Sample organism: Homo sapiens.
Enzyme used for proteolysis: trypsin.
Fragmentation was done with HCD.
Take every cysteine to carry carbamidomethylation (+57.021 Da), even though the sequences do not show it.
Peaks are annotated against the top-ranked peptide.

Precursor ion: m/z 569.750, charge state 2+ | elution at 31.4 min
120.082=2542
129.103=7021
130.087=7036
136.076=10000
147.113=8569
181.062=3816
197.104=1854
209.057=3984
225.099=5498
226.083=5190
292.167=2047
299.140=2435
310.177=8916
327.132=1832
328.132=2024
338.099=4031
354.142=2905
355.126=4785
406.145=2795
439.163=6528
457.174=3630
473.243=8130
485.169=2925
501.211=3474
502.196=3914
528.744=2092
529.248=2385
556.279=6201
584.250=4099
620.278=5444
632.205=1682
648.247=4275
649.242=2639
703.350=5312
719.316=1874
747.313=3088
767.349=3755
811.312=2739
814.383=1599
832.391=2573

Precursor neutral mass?
Result 1137.485 Da; calc: (m/z − 1.00728) × 2.

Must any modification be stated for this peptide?
Yes. To report: oxidation on M5.

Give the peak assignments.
{"136.076": "immonium Y", "310.177": "y2", "147.113": "y1", "473.243": "y3", "130.087": "y1-NH3", "129.103": "y1-H2O", "556.279": "y4-CH4SO", "225.099": "b2-H2O", "620.278": "y4", "703.350": "y5-CH4SO", "226.083": "b2-NH3", "355.126": "b3-NH3", "648.247": "b5-H2O", "502.196": "b4-NH3", "767.349": "y5", "501.211": "b4-H2O", "354.142": "b3-H2O", "811.312": "b6-H2O", "832.391": "y6-CH4SO", "120.082": "immonium F", "292.167": "y2-H2O"}

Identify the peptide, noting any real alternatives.
QNEFM(+15.99)YYK
Conf.: very strong

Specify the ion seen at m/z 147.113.
The peak at m/z 147.113 is assigned to y1, which represents the last residue (K), charge 1+.

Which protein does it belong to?
Histone-lysine N-methyltransferase SMYD1 (SMYD1, Q8NB12), residues 453 to 460.

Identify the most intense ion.
Ion: immonium Y. m/z: 136.076. Corresponds to the immonium ion of tyrosine.

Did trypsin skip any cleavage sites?
The peptide contains none.